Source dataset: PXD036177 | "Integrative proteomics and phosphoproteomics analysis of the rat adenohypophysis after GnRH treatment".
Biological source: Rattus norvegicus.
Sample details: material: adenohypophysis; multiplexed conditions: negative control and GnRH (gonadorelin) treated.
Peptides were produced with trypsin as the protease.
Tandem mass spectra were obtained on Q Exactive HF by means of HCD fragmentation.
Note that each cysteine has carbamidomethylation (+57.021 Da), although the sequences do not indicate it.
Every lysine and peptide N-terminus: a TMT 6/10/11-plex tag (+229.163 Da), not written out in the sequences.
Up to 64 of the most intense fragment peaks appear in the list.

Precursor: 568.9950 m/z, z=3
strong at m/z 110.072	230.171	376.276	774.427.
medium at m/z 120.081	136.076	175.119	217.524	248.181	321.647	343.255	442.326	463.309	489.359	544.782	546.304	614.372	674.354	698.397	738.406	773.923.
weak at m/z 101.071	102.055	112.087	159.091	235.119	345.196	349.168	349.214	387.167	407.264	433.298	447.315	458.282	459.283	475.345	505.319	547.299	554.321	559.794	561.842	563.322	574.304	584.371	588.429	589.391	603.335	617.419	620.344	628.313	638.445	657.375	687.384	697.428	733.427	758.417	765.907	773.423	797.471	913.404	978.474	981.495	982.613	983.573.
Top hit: unassigned
Observed mass: 1703.963 Da